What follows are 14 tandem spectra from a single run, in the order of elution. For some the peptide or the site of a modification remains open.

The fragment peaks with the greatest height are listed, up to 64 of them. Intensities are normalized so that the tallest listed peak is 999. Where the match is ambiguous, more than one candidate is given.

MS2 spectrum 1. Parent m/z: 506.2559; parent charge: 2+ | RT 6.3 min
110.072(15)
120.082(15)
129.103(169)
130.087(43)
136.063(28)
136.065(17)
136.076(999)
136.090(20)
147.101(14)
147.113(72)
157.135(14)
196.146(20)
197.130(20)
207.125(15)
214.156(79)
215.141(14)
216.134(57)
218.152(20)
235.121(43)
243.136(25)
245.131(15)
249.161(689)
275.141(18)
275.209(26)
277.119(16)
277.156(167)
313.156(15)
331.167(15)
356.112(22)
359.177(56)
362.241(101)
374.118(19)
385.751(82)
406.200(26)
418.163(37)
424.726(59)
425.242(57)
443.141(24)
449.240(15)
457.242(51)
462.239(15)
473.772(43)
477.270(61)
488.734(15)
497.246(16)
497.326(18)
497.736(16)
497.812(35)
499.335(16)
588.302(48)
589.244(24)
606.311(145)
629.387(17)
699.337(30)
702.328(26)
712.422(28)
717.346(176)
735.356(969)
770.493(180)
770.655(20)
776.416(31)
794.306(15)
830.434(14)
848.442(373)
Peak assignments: 147.113 [y1]; 275.209 [y2]; 362.241 [y3]; 477.270 [y4]; 606.311 [y5]; 735.356 [y6]; 848.442 [y7]; 424.726 [y7^2]; 277.156 [b2]; 406.200 [b3]; 129.103 [y1-H2O]; 130.087 [y1-NH3]; 588.302 [y5-H2O]; 717.346 [y6-H2O]; 359.177 [y6-H2O^2]; 830.434 [y7-H2O]; 249.161 [a2]; 497.246 [parent-H2O^2]; 497.736 [parent-NH3^2]; 215.141 [internal LE-CO]; 216.134 [internal SK]; 243.136 [internal LE]; 356.112 [internal EED-H2O]; 374.118 [internal EED]; 136.076 [Y immonium]
Likeliest peptide: YLEEDSKK (prob. 99%)
Explained intensity: 79%

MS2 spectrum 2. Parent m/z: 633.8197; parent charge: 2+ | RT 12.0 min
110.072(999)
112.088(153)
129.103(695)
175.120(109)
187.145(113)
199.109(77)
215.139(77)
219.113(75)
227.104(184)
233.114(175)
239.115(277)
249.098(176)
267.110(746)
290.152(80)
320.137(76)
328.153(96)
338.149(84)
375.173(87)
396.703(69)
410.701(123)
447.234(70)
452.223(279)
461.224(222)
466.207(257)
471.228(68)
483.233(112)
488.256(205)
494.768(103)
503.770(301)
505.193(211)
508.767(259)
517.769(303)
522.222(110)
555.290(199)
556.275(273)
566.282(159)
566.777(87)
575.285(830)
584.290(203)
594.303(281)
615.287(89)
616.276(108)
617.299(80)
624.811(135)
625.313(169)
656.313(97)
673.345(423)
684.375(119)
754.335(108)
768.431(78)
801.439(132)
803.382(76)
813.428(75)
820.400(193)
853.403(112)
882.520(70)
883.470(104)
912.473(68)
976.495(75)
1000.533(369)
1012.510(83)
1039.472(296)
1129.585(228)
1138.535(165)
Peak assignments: 233.114 [y2]; 673.345 [y6]; 801.439 [y7]; 1000.533 [y9]; 1129.585 [y10]; 267.110 [b2]; 338.149 [b3]; 466.207 [b4]; 594.303 [b5]; 820.400 [b7]; 410.701 [b7^2]; 461.224 [b8^2]; 517.769 [b9^2]; 575.285 [b10^2]; 912.473 [y8-NH3]; 249.098 [b2-H2O]; 320.137 [b3-H2O]; 803.382 [b7-NH3]; 452.223 [b8-H2O^2]; 508.767 [b9-H2O^2]; 566.282 [b10-H2O^2]; 566.777 [b10-NH3^2]; 239.115 [a2]; 624.811 [parent-H2O^2]; 625.313 [parent-NH3^2]; 187.145 [internal TL-CO]; 199.109 [internal PE-CO]; 215.139 [internal TL]; 227.104 [internal PE]; 328.153 [internal PET]; 110.072 [H immonium]
Likeliest peptide: HEAQKPETLDV (prob. 90%)
Explained intensity: 62%

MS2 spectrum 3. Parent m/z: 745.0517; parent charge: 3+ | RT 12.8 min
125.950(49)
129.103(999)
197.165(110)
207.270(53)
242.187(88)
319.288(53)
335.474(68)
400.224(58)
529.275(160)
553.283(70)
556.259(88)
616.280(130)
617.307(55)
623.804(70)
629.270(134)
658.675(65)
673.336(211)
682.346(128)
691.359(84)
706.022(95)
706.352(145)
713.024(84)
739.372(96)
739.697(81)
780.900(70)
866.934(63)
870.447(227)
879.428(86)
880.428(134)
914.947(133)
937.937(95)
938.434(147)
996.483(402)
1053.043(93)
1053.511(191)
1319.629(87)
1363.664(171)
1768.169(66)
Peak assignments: 673.336 [y6]; 682.346 [y12^2]; 879.428 [y16^2]; 914.947 [y17^2]; 996.483 [y18^2]; 242.187 [b2]; 870.447 [b8]; 617.307 [b11^2]; 780.900 [b14^2]; 739.372 [parent-NH3^3]; 556.259 [internal PETLD]
Likeliest peptide: KIYAGEAHPHEAQKPETLDV (prob. 90%)
Explained intensity: 31%

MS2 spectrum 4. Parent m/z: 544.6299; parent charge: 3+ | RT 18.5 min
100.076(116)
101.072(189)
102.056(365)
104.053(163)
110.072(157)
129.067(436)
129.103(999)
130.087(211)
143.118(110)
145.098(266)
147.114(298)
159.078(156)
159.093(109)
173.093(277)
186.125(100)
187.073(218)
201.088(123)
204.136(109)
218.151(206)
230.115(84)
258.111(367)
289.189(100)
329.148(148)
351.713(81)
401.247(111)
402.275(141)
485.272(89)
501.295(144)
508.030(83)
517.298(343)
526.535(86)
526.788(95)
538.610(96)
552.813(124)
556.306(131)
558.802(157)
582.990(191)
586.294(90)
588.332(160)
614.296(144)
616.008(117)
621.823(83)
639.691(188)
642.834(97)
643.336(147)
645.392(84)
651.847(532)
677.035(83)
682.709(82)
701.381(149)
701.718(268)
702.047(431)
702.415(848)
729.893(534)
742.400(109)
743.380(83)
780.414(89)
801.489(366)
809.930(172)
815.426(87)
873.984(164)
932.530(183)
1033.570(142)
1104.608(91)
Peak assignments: 147.114 [y1]; 218.151 [y2]; 501.295 [y9^2]; 558.802 [y10^2]; 651.847 [y11^2]; 701.381 [y12^2]; 729.893 [y13^2]; 780.414 [y14^2]; 173.093 [b2]; 230.115 [b3]; 129.103 [y1-H2O]; 130.087 [y1-NH3]; 643.336 [y11-NH3^2]; 145.098 [a2]; 159.093 [W immonium]
Likeliest peptide: ATGVWDGLDKDRVAK picked at isotope +1 (prob. 99%)
Explained intensity: 33%

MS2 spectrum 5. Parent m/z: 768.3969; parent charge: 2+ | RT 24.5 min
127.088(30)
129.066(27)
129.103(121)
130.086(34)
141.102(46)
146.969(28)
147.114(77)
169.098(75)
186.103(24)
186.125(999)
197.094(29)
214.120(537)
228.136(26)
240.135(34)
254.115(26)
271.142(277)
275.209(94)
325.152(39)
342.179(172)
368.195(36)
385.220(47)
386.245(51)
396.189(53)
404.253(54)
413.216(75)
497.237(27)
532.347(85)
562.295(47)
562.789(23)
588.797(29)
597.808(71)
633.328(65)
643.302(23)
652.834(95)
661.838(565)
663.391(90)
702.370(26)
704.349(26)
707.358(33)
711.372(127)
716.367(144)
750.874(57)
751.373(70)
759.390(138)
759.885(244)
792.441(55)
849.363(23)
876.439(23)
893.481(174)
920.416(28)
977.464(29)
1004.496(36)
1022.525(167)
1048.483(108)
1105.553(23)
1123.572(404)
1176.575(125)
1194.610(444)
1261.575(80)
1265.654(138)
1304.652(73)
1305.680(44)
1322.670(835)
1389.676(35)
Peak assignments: 1123.572 [y11]; 562.295 [y11^2]; 1194.610 [y12]; 597.808 [y12^2]; 1265.654 [y13]; 633.328 [y13^2]; 1322.670 [y14]; 661.838 [y14^2]; 214.120 [b3]; 271.142 [b4]; 342.179 [b5]; 413.216 [b6]; 1304.652 [b15]; 1105.553 [y11-H2O]; 588.797 [y12-H2O^2]; 652.834 [y14-H2O^2]; 186.125 [a3]; 385.220 [a6]; 759.390 [parent-H2O^2]; 759.885 [parent-NH3^2]; 129.066 [internal AG]
Likeliest peptide: AAAGAAVVDDSVAAIGR with a sodium ion in place of a proton (+21.982 Da) (unlocalised) (prob. 40%)

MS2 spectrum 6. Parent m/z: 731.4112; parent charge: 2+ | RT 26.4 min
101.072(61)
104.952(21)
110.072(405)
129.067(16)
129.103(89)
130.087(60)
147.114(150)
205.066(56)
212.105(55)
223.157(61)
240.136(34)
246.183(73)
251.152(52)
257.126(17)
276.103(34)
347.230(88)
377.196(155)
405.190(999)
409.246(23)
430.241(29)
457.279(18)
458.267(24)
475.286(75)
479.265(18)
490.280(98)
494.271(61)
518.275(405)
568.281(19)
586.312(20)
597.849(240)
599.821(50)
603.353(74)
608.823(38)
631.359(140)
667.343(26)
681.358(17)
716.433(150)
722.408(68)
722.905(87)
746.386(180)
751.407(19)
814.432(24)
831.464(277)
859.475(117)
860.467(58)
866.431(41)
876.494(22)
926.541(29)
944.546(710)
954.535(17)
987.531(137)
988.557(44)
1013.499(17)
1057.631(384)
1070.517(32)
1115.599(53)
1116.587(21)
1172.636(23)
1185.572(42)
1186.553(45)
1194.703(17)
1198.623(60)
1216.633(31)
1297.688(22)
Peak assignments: 147.114 [y1]; 246.183 [y2]; 347.230 [y3]; 475.286 [y4]; 603.353 [y5]; 716.433 [y6]; 831.464 [y7]; 944.546 [y8]; 1057.631 [y9]; 1194.703 [y10]; 597.849 [y10^2]; 405.190 [b4]; 518.275 [b5]; 631.359 [b6]; 746.386 [b7]; 859.475 [b8]; 430.241 [b8^2]; 987.531 [b9]; 494.271 [b9^2]; 1115.599 [b10]; 1216.633 [b11]; 608.823 [b11^2]; 129.103 [y1-H2O]; 130.087 [y1-NH3]; 457.279 [y4-H2O]; 458.267 [y4-NH3]; 814.432 [y7-NH3]; 926.541 [y8-H2O]; 1198.623 [b11-H2O]; 599.821 [b11-H2O^2]; 1297.688 [b12-H2O]; 240.136 [a3]; 377.196 [a4]; 490.280 [a5]; 722.408 [parent-H2O^2]; 722.905 [parent-NH3^2]; 223.157 [internal IH-CO]; 251.152 [internal IH]; 257.126 [internal QQ]; 479.265 [internal HIID]; 101.072 [Q immonium]; 110.072 [H immonium]
Likeliest peptide: N(-17.03)GIHIIDLQQTVK (prob. 70%)

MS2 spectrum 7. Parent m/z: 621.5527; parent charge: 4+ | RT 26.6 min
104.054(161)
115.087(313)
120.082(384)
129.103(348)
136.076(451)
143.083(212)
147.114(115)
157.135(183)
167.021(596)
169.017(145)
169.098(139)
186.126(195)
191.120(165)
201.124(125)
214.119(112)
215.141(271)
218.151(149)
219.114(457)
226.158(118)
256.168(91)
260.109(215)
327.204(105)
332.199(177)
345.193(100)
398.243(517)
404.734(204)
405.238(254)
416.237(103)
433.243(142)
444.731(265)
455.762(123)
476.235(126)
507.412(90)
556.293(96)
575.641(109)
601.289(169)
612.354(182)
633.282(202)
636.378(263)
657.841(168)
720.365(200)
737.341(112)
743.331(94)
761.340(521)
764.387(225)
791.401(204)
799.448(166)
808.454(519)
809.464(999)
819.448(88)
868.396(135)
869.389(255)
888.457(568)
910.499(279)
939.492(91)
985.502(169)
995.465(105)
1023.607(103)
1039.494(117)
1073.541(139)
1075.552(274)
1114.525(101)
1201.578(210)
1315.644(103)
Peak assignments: 147.114 [y1]; 218.151 [y2]; 476.235 [y4]; 720.365 [y6]; 791.401 [y7]; 888.457 [y8]; 444.731 [y8^2]; 143.083 [b2]; 256.168 [b3]; 129.103 [y1-H2O]; 201.124 [y2-NH3]; 995.465 [b18-NH3^2]; 115.087 [a2]; 104.054 [M immonium]; 120.082 [F immonium]; 136.076 [Y immonium]
Likeliest peptide: AAIEGETHEFKSMYPAMIEEAK picked at isotope +1 (prob. 90%)
Explained intensity: 27%

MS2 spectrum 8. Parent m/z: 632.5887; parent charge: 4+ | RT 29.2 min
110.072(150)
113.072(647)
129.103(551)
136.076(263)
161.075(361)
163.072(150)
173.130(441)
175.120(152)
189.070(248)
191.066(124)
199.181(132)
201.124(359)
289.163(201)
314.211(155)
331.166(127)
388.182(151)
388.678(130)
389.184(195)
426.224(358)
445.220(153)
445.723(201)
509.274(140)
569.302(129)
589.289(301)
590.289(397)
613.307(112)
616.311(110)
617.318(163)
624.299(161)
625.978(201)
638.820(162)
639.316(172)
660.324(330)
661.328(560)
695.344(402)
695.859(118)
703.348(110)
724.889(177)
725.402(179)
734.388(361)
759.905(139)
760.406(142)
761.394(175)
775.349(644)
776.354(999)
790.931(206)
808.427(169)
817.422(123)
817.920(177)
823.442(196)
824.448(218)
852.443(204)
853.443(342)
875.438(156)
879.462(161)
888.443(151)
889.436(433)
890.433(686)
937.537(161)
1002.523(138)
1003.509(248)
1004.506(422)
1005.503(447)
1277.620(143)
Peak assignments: 509.274 [y4]; 624.299 [y5]; 695.344 [y6]; 808.427 [y7]; 879.462 [y8]; 724.889 [y13^2]; 1004.506 [y18^2]; 761.394 [b6]; 875.438 [b7]; 1277.620 [b11]; 639.316 [b11^2]; 695.859 [b12^2]; 759.905 [b13^2]; 129.103 [y1-H2O]; 201.124 [y2-NH3]; 817.422 [y15-NH3^2]; 136.076 [Y immonium]; 760.406 [b13^2 13C]; 817.920 [y15-NH3^2 13C]
Likeliest peptide: LTRFNENTTAELKQALADYQAK picked at isotope +2 (prob. 99%)
Explained intensity: 25%

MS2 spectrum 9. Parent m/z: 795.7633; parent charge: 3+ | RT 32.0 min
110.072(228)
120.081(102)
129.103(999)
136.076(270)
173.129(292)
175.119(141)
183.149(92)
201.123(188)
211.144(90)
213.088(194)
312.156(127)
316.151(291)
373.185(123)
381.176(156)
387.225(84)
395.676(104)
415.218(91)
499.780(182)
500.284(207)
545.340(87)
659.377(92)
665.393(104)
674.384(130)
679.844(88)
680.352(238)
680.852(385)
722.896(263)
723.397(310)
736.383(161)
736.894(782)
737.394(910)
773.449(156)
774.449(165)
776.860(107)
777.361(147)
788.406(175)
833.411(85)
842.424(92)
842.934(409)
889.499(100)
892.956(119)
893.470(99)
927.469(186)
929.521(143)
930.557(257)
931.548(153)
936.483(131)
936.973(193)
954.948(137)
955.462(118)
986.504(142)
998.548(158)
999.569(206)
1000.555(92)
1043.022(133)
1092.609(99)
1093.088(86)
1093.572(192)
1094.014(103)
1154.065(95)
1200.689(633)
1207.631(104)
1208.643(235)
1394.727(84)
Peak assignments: 659.377 [y7]; 788.406 [y8]; 998.548 [y10]; 499.780 [y10^2]; 679.844 [y14^2]; 736.383 [y15^2]; 201.123 [b2]; 316.151 [b3]; 415.218 [b4]; 129.103 [y1-H2O]; 173.129 [a2]; 387.225 [a4]; 500.284 [y10^2 13C]; 680.352 [y14^2 13C]; 680.852 [y14^2 13C2]
Likeliest peptide: SLDVIQEKLSSGEPLEAAVAAEK picked at isotope +1 (prob. 90%)
Explained intensity: 28%

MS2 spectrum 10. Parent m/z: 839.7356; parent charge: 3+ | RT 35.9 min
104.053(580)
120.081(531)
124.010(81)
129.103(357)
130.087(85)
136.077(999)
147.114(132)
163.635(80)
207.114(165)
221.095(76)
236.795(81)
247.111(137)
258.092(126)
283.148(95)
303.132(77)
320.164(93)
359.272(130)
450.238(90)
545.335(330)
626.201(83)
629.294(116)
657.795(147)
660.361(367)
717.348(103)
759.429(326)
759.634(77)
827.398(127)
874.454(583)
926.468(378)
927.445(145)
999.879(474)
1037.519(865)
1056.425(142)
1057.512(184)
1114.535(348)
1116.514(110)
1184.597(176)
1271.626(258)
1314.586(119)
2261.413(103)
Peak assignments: 147.114 [y1]; 359.272 [y3]; 545.335 [y5]; 660.361 [y6]; 759.429 [y7]; 874.454 [y8]; 1037.519 [y9]; 1184.597 [y10]; 1271.626 [y11]; 221.095 [b2]; 320.164 [b3]; 827.398 [b7]; 926.468 [b8]; 1057.512 [b9]; 1114.535 [b10]; 129.103 [y1-H2O]; 130.087 [y1-NH3]; 1314.586 [b12-H2O]; 657.795 [b12-H2O^2]; 104.053 [M immonium]; 120.081 [F immonium]; 136.077 [Y immonium]
Likeliest peptide: YGVTKDYVMGMSFYDVDGELVK picked at isotope +1 (prob. 99%)
Explained intensity: 76%

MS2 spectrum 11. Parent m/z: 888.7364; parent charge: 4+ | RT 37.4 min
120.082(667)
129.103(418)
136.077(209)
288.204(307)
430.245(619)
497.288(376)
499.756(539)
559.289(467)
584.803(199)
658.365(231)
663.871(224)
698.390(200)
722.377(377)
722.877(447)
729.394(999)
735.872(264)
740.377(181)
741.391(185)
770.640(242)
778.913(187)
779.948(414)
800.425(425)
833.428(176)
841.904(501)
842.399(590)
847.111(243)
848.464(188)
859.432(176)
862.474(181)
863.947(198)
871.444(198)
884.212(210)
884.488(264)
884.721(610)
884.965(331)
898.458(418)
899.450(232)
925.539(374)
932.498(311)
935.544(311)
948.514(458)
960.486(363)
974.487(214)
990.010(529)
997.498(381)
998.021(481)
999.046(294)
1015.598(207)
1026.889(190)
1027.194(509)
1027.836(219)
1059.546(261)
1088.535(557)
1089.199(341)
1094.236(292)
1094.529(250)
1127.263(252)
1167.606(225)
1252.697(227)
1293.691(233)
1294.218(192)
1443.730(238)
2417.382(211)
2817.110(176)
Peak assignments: 430.245 [y4]; 559.289 [y5]; 729.394 [y7]; 800.425 [y8]; 948.514 [y19^2]; 998.021 [y20^2]; 925.539 [b9]; 1443.730 [b13]; 722.377 [b13^2]; 778.913 [b14^2]; 1293.691 [b25-H2O^2]; 1294.218 [b25-NH3^2]; 884.212 [parent-NH3^4]; 120.082 [F immonium]; 136.077 [Y immonium]; 722.877 [b13^2 13C]
Likeliest peptide: ALLEDIKAAPYEEIVVASPHTGVVTFAGIEPGTR picked at isotope +1 (prob. 60%)

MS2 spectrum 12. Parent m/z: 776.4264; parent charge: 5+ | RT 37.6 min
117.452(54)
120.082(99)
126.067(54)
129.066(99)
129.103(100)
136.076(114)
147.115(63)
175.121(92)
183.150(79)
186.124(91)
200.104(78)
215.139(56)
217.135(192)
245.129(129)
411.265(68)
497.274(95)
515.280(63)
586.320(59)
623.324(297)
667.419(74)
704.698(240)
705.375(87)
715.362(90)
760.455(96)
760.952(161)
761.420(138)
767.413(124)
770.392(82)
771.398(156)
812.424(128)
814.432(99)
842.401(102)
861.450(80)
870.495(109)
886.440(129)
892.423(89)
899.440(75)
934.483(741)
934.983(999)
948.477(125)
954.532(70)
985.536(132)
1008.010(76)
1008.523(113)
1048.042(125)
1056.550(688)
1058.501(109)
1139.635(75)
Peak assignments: 147.115 [y1]; 812.424 [y15^2]; 934.483 [y17^2]; 623.324 [y17^3]; 1008.010 [y18^2]; 1056.550 [y19^2]; 704.698 [y19^3]; 129.066 [b2]; 200.104 [b3]; 515.280 [b6]; 586.320 [b7]; 715.362 [b8]; 814.432 [b9]; 129.103 [y1-H2O]; 1048.042 [y19-NH3^2]; 497.274 [b6-H2O]; 705.375 [b16-NH3^2]; 761.420 [b17-H2O^2]; 186.124 [internal GK]; 215.139 [internal TL]; 217.135 [internal PF-CO]; 245.129 [internal PF]; 411.265 [internal PSLL]; 120.082 [F immonium]; 934.983 [y17^2 13C]
Likeliest peptide: AGATTLAEVTAAGKPSLLIPFPFATHDHQTVNAAFLAK picked at isotope +1 (prob. 90%)
Explained intensity: 68%

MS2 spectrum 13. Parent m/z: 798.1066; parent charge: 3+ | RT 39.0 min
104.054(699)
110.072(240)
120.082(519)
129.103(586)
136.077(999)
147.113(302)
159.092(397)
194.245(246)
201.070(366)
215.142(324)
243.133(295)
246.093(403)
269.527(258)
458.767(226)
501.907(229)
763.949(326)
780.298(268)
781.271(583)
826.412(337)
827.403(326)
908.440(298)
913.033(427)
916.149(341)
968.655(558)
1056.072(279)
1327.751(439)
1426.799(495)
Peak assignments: 147.113 [y1]; 968.655 [y9]; 1327.751 [y12]; 1426.799 [y13]; 913.033 [y17^2]; 246.093 [b2]; 129.103 [y1-H2O]; 104.054 [M immonium]; 136.077 [Y immonium]
Likeliest peptide: MNSAYSVLVVDDEPSIGKLLLK picked at isotope +1 (prob. 90%)
Explained intensity: 46%

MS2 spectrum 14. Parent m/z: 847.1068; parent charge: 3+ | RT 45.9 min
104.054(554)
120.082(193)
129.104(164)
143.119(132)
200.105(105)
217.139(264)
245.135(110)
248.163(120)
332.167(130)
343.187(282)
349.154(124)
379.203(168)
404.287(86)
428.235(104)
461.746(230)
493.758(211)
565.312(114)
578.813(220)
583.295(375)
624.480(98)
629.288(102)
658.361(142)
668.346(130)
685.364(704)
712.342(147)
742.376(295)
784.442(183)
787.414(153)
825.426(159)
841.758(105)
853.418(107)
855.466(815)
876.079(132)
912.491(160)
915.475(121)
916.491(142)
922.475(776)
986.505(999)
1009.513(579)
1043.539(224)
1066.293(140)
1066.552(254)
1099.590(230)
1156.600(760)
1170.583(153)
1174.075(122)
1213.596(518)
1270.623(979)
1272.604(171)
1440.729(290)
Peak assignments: 248.163 [y2]; 379.203 [y3]; 583.295 [y5]; 712.342 [y6]; 825.426 [y7]; 922.475 [y8]; 461.746 [y8^2]; 1009.513 [y9]; 1213.596 [y11]; 1270.623 [y12]; 1440.729 [y14]; 200.105 [b2]; 629.288 [b6]; 742.376 [b7]; 855.466 [b8]; 428.235 [b8^2]; 986.505 [b9]; 493.758 [b9^2]; 1099.590 [b10]; 1156.600 [b11]; 578.813 [b11^2]; 129.104 [y1-H2O]; 217.139 [internal IM-CO]; 245.135 [internal IM]; 349.154 [internal GGFS]; 104.054 [M immonium]; 120.082 [F immonium]
Likeliest peptide: AQEKGDLIMIGIGGFSPLEGFMTK (prob. 99%)
Explained intensity: 71%

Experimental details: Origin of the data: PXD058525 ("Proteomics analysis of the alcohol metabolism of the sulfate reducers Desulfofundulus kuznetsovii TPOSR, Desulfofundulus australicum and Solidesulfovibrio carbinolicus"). Sample conditions: material: cells; genotype: wild type; treatment: electron donor: ethanol; dose: 20 mM; medium: sulfate basal medium with cobalt and vitamin B12; time: mid-exponential phase. The peptides come from proteins digested with trypsin. The fragmentation method was HCD, and the measurements were made on Orbitrap Exploris 480.